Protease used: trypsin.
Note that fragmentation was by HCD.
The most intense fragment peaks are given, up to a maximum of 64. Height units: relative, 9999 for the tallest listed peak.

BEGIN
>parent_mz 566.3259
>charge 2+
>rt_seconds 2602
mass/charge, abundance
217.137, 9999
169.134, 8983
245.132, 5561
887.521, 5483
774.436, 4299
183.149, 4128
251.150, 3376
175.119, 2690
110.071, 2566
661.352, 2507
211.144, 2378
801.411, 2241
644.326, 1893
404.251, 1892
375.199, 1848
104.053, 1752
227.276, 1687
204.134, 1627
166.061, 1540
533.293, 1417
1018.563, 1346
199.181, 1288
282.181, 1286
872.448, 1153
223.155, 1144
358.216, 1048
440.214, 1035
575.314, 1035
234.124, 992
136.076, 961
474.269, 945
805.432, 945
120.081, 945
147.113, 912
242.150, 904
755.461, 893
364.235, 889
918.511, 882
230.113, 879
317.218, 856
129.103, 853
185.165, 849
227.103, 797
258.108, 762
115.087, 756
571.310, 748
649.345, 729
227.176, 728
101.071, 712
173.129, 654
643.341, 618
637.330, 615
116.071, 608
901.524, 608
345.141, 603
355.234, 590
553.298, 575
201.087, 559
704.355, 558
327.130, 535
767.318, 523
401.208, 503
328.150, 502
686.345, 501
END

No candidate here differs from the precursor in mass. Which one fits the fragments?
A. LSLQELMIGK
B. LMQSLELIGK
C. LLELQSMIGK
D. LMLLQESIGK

The peptide is LMLLQESIGK (D). Series b and y, matched ions: 5 for A, 6 for B, 5 for C and 11 for D.

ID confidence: almost certain, 99%
Ions assigned: 101.071 Q immonium, 104.053 M immonium, 129.103 y1-H2O+, 147.113 y1+, 204.134 y2+, 217.137 a2+, 245.132 b2+, 317.218 y3+, 327.130 int QES-H2O, 345.141 int QES, 355.234 int LLQ, 358.216 b3+, 404.251 y4+, 533.293 y5+, 643.341 y6-H2O+, 644.326 y6-NH3+, 661.352 y6+, 774.436 y7+, 887.521 y8+, 1018.563 y9+